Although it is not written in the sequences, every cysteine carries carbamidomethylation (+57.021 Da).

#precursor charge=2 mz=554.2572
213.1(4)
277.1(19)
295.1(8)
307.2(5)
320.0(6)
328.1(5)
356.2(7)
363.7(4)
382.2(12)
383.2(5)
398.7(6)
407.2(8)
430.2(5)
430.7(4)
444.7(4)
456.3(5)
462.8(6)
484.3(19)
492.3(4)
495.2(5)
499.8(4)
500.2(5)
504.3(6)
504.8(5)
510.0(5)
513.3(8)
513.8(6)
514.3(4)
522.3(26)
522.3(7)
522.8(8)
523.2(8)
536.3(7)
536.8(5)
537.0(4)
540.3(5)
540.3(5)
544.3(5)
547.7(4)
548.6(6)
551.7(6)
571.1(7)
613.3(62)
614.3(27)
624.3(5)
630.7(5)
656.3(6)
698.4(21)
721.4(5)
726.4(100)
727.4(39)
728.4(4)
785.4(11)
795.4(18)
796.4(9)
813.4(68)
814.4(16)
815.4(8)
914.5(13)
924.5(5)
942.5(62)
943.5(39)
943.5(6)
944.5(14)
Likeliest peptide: RAQGAEISEM[Oxidation] - 0.99
PTMs: oxidation on M10; Elemental formula: C43H74N14O18S; Calculated monoisotopic mass: 1106.5026 Da; Error: -2.5 ppm; Share of listed intensity explained: 69%; Bonds covered: 6 of 9; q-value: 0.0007; Protein: Cyclic nucleotide-gated channel beta-1 (CNGB1, Q14028); Location: 86-95; Observed mass: 1106.500 Da
Identified fragments: y2 = 295.1; y3 = 382.2; y4 = 495.2; y5 = 624.3; b3 = 356.2; b5 = 484.3; b6 = 613.3; b7 = 726.4; b8 = 813.4; b8++ = 407.2; b9 = 942.5; y2-H2O = 277.1; b8-H2O = 795.4; b9-H2O = 924.5; a5 = 456.3; a7 = 698.4; a8 = 785.4; a9 = 914.5; b6 isotope = 614.3; b7 isotope = 727.4; b8 isotope = 814.4; b9 isotope = 943.5

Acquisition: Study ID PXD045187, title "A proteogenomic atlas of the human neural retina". The sample was sourced from Homo sapiens. Experimental condition: material: neural retina; clinical group: healthy (no visual impairment). Digestion enzyme: chymotrypsin. What were the spectra measured on? timsTOF Pro 2. Fragment m/z values are accurate only to about 0.5.